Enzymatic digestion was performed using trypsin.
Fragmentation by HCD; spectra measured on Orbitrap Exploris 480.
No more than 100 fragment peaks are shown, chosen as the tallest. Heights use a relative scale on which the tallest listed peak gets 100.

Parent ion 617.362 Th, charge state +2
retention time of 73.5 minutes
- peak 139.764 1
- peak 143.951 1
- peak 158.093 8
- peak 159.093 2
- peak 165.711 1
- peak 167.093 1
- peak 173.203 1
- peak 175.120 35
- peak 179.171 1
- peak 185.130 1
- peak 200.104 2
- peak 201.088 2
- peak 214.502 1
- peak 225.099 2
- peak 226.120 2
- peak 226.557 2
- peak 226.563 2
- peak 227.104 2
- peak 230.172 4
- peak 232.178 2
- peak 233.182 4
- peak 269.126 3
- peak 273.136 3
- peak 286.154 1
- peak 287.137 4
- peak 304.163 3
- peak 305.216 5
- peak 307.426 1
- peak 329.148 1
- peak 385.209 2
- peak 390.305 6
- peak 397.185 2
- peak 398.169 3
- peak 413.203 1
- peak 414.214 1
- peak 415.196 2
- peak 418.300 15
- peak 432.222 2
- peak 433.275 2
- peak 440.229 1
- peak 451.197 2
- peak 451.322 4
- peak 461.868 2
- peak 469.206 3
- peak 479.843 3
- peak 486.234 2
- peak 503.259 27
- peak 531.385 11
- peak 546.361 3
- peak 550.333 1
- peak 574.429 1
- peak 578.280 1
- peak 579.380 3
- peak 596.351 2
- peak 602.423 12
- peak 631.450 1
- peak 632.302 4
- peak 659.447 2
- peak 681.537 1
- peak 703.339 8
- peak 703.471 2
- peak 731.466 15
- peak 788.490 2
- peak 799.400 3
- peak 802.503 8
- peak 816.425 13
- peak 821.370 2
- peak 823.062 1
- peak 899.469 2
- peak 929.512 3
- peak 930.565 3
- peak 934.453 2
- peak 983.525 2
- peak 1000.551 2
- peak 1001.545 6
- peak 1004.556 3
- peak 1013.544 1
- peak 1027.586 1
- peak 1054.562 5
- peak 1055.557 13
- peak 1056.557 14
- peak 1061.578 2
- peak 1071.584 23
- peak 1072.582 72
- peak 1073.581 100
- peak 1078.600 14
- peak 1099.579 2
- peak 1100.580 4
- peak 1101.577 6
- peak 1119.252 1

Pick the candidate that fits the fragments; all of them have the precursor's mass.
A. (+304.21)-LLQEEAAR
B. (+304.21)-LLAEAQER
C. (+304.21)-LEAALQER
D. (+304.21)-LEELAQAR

Answer B: (+304.21)-LLAEAQER. A count of matched b and y ions gives 7 for A, 13 for B, 7 for C and 3 for D.

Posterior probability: 0.99
Fragment matches: 175.120 is y1; 503.259 is y4; 731.466 is b4; 418.300 is b1; 816.425 is y7; 602.423 is b3; 531.385 is b2; 802.503 is b5; 158.093 is y1-NH3; 703.339 is y6; 390.305 is a1; 305.216 is whole tag; 632.302 is y5; 287.137 is y2-NH3; 799.400 is y7-NH3; 930.565 is b6; 304.163 is y2; 486.234 is y4-NH3; 703.471 is a4; 415.196 is y3-NH3; 385.209 is internal-LAEA; 432.222 is y3; 574.429 is a3; 286.154 is y2-H2O; 414.214 is y3-H2O; 329.148 is internal-EAQ